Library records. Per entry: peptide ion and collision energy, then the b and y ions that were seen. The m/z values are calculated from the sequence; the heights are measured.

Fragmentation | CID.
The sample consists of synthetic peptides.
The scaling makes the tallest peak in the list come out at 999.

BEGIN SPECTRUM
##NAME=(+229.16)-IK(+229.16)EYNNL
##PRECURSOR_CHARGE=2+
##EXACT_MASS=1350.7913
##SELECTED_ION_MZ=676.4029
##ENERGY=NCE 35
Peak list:
(343.254 50) = b1
(496.813 70) = b4(2+)
(505.279 40) = y6(2+)
(553.834 190) = b5(2+)
(610.856 999) = b6(2+)
(700.512 20) = b2
(829.555 30) = b3
(992.618 30) = b4
(1009.552 90) = y6
(1106.661 20) = b5
END SPECTRUM

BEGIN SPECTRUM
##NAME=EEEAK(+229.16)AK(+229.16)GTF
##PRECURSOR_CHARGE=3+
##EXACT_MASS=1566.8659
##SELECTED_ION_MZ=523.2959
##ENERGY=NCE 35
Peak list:
(166.086 152) = y1
(259.092 51) = b2
(267.134 102) = y2
(324.155 203) = y3
(341.210 17) = y4(2+)
(376.729 203) = y5(2+)
(388.135 51) = b3
(408.719 152) = b5(2+)
(444.237 339) = b6(2+)
(459.172 186) = b4
(555.358 390) = y6(2+)
(590.876 186) = y7(2+)
(622.866 999) = b7(2+)
(651.377 440) = b8(2+)
(655.398 254) = y8(2+)
(681.413 220) = y4
(701.901 220) = b9(2+)
(752.450 406) = y5
(816.430 34) = b5
END SPECTRUM

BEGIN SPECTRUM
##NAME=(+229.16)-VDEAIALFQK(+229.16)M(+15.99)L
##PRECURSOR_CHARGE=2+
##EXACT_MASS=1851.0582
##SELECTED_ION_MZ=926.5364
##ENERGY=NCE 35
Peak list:
(444.266 666) = b2
(573.308 333) = b3
(644.345 333) = b4
(757.429 666) = b5
(764.454 166) = y4
(787.471 999) = b10(2+)
(828.466 833) = b6
(860.989 500) = b11(2+)
(911.522 333) = y5
(941.551 333) = b7
(1024.606 166) = y6
(1088.619 166) = b8
(1095.643 333) = y7
(1216.677 166) = b9
(1408.807 166) = y10
END SPECTRUM

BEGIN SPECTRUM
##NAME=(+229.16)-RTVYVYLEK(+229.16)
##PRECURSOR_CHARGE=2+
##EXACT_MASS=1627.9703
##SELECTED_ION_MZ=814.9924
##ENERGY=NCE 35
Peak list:
(375.229 30) = b4(2+)
(376.276 999) = y1
(386.271 290) = b1
(424.763 20) = b5(2+)
(487.319 120) = b2
(505.318 450) = y2
(506.295 150) = b6(2+)
(562.837 50) = b7(2+)
(586.387 100) = b3
(618.402 390) = y3
(627.358 210) = b8(2+)
(749.451 180) = b4
(781.466 689) = y4
(848.519 250) = b5
(880.534 260) = y5
(1011.582 240) = b6
(1043.597 360) = y6
(1124.667 250) = b7
(1142.666 280) = y7
(1243.714 689) = y8
(1253.709 899) = b8
END SPECTRUM

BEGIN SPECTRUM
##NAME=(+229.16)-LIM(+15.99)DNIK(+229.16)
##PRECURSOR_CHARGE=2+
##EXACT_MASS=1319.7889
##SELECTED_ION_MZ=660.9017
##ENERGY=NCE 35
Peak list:
(343.254 333) = b1
(376.276 333) = y1
(456.338 333) = b2
(603.403 999) = y3
(718.430 666) = y4
(865.465 166) = y5
(978.549 166) = y6
END SPECTRUM

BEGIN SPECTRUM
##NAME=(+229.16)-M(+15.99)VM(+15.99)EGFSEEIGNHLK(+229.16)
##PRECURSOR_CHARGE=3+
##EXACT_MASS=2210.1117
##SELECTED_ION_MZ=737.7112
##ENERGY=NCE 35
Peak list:
(313.713 200) = y3(2+)
(376.276 999) = y1
(377.206 200) = b1
(399.245 200) = y5(2+)
(455.787 400) = y6(2+)
(489.360 799) = y2
(520.309 200) = y7(2+)
(626.419 400) = y3
(701.880 400) = y10(2+)
(797.483 599) = y5
(861.887 599) = b13(2+)
(910.567 200) = y6
(917.964 400) = y14(2+)
(956.442 200) = b6
END SPECTRUM

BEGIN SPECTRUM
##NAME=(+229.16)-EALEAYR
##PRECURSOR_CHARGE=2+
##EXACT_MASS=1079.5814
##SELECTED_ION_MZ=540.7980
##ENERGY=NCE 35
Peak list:
(175.119 210) = y1
(338.182 30) = y2
(359.213 180) = b1
(361.695 10) = y6(2+)
(409.219 749) = y3
(430.250 230) = b2
(543.334 70) = b3
(651.346 100) = y5
(672.377 999) = b4
(722.383 310) = y6
(743.414 699) = b5
(906.477 360) = b6
END SPECTRUM

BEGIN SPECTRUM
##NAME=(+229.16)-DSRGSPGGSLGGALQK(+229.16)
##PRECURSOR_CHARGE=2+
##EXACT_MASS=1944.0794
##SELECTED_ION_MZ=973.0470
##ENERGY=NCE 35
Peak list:
(345.197 30) = b1
(376.276 30) = y1
(504.334 20) = y2
(515.759 10) = b9(2+)
(588.330 10) = b3
(617.418 20) = y3
(688.456 10) = y4
(732.384 20) = b5
(745.477 20) = y5
(785.413 30) = b15(2+)
(800.952 999) = y15(2+)
(802.498 40) = y6
(886.458 20) = b7
(915.582 20) = y7
(943.479 60) = b8
(1002.615 10) = y8
(1059.636 10) = y9
(1143.596 20) = b10
(1213.710 50) = y11
(1300.742 10) = y12
(1328.676 10) = b13
(1357.764 30) = y13
(1441.760 20) = b14
(1569.818 30) = b15
(1600.897 40) = y15
END SPECTRUM

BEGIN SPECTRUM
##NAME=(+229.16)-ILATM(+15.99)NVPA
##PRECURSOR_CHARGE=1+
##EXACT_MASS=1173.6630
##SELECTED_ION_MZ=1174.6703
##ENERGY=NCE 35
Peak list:
(456.338 20) = b2
(527.375 30) = b3
(628.423 30) = b4
(775.459 20) = b5
(889.501 130) = b6
(988.570 999) = b7
(1085.623 10) = b8
END SPECTRUM

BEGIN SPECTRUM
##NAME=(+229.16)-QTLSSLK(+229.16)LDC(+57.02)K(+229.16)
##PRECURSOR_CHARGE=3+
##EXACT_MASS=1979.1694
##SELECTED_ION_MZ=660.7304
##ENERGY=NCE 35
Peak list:
(358.229 90) = b1
(376.276 40) = y1
(459.276 50) = b2
(536.306 569) = y2
(561.341 50) = y5(2+)
(572.361 60) = b3
(608.887 300) = b7(2+)
(617.883 60) = y6(2+)
(651.333 90) = y3
(665.429 30) = b8(2+)
(704.915 130) = y8(2+)
(722.942 999) = b9(2+)
(746.425 30) = b5
(761.457 70) = y9(2+)
(764.417 110) = y4
(802.958 60) = b10(2+)
(811.981 440) = y10(2+)
(859.509 40) = b6
(1121.675 10) = y5
(1216.767 10) = b7
(1444.878 10) = b9
END SPECTRUM

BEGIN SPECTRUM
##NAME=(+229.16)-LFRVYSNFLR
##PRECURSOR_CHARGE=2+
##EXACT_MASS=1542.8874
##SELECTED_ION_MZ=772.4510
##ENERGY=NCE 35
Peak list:
(288.203 13) = y2
(343.254 243) = b1
(400.208 38) = y6(2+)
(435.271 38) = y3
(454.781 13) = b5(2+)
(490.323 90) = b2
(527.793 64) = y8(2+)
(549.314 64) = y4
(555.319 205) = b7(2+)
(601.327 166) = y9(2+)
(628.853 435) = b8(2+)
(636.346 295) = y5
(646.424 205) = b3
(685.395 935) = b9(2+)
(745.492 333) = b4
(799.410 141) = y6
(898.478 333) = y7
(908.556 102) = b5
(995.588 77) = b6
(1054.579 51) = y8
(1109.630 141) = b7
(1201.648 51) = y9
(1256.699 192) = b8
(1369.783 999) = b9
END SPECTRUM

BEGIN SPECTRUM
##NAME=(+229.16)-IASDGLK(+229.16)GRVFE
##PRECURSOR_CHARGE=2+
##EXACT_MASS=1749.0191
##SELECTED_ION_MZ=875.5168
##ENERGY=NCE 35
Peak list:
(343.254 120) = b1
(414.291 80) = b2
(482.793 10) = y6(2+)
(501.323 70) = b3
(550.298 20) = y4
(567.845 639) = y8(2+)
(572.361 30) = b7(2+)
(600.871 10) = b8(2+)
(607.320 80) = y5
(616.350 869) = b4
(625.359 20) = y9(2+)
(668.875 30) = y10(2+)
(673.372 40) = b5
(678.922 240) = b9(2+)
(704.393 50) = y11(2+)
(728.456 200) = b10(2+)
(786.456 60) = b6
(801.990 220) = b11(2+)
(964.578 50) = y6
(1077.662 20) = y7
(1134.683 999) = y8
(1143.714 50) = b7
(1200.735 20) = b8
(1249.710 40) = y9
(1336.742 90) = y10
(1407.779 170) = y11
END SPECTRUM

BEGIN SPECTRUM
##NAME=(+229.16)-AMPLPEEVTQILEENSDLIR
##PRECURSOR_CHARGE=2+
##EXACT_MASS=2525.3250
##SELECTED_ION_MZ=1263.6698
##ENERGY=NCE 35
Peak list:
(401.287 104) = y3
(432.248 804) = b2
(516.314 65) = y4
(529.301 169) = b3
(603.346 285) = y5
(642.385 753) = b4
(715.878 104) = y12(2+)
(717.389 480) = y6
(765.412 78) = y13(2+)
(829.933 52) = y14(2+)
(846.432 389) = y7
(868.480 298) = b6
(942.981 104) = y16(2+)
(975.474 285) = y8
(997.523 480) = b7
(999.523 104) = y17(2+)
(1048.050 182) = y18(2+)
(1088.558 532) = y9
(1096.591 298) = b8
(1197.639 246) = b9
(1201.642 636) = y10
(1325.697 156) = b10
(1329.701 234) = y11
(1430.749 506) = y12
(1438.781 350) = b11
(1529.817 246) = y13
(1551.865 324) = b12
(1658.859 260) = y14
(1680.908 169) = b13
(1809.951 298) = b14
(1884.955 999) = y16
(1923.994 104) = b15
(1998.039 130) = y17
END SPECTRUM